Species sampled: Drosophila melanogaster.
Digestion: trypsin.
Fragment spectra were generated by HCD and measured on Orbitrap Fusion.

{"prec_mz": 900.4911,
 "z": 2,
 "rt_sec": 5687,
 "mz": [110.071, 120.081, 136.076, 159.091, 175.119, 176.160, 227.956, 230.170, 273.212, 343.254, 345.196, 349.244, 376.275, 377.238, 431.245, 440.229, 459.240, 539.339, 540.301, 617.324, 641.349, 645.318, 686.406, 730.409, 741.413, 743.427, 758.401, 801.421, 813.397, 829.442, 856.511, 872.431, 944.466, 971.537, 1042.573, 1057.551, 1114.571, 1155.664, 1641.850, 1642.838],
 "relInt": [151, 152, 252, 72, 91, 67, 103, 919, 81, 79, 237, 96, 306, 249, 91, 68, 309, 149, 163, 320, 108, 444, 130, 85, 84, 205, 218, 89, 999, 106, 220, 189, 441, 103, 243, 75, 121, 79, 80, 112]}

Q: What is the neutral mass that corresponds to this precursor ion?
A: The calculation (m/z − 1.00728) × 2 returns 1798.968 Da.

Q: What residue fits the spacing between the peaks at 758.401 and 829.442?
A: The distance between the peaks is 71.041, which fits the residue mass of alanine (A), 71.037.

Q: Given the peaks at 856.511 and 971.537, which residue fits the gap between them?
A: Here the gap is 115.026, a match for aspartate (D) with its residue mass of 115.027.

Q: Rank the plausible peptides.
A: [TMT6plex]-DNWIADLGFYK[TMT6plex] 0.99

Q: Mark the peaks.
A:
230.170,intact tag
645.318,b3
944.466,b6
617.324,a3
459.240,b2
376.275,y1
136.076,Y immonium
1042.573,y7
345.196,b1
856.511,y5
758.401,b4
743.427,y4
120.081,F immonium
539.339,y2
686.406,y3
1114.571,b8
829.442,b5
971.537,y6
431.245,a2
730.409,a4
1155.664,y8
1057.551,b7
159.091,W immonium

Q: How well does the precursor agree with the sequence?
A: The deviation from the calculated m/z of 900.4903 is +0.9 ppm.

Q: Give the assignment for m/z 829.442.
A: Peak m/z 829.442 -> b5: the first 5 residues (DNWIA), charge 1+.

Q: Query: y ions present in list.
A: y1, y2, y3, y4, y5, y6, y7 and y8.

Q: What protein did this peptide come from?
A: Nuclear pore complex protein Nup98-Nup96 (Nup98-96, Q9VCH5), residues 1288 to 1298.